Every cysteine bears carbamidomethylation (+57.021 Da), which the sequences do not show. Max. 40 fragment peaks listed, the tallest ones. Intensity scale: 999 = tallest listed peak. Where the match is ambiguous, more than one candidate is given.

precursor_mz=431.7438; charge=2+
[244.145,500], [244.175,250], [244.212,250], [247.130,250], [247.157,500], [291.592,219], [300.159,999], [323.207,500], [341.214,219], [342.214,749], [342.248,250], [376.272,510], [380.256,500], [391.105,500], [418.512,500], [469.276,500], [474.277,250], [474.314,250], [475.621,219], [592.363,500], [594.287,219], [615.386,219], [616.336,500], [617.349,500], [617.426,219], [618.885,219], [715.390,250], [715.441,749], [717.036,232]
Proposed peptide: FVFAGPPK
Assignment confidence: very high, 99%
Mods: none
Chemical formula: C44H63N9O9
Precursor mass error: -2.1 ppm
Backbone bonds with an ion: 5 of 7
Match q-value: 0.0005
Protein match: Cellular retinaldehyde binding/alpha-tocopherol transport (COLO4_24657, A0A1R3I8B9)
Precursor neutral mass: 861.473 Da
Stretches of unproven order: A4-G5, P7-K8
Fragment assignments:
[244.145,500] <none>, [244.175,250] <y2>, [244.212,250] <none>, [247.130,250] <none>, [247.157,500] <none>, [291.592,219] <none>, [300.159,999] <y6-NH3++>, [323.207,500] <y3-H2O>, [341.214,219] <y3>, [342.214,749] <none>, [342.248,250] <none>, [376.272,510] <none>, [380.256,500] <none>, [391.105,500] <none>, [418.512,500] <none>, [469.276,500] <y5>, [474.277,250] <none>, [474.314,250] <none>, [475.621,219] <none>, [592.363,500] <none>, [594.287,219] <none>, [615.386,219] <none>, [616.336,500] <y6>, [617.349,500] <none>, [617.426,219] <none>, [618.885,219] <none>, [715.390,250] <y7>, [715.441,749] <none>, [717.036,232] <none>

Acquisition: The material is from Corchorus olitorius. Conditions of this sample: strain: O-4; material: seedling. The enzyme used for digestion was trypsin. Data acquired on TripleTOF 6600.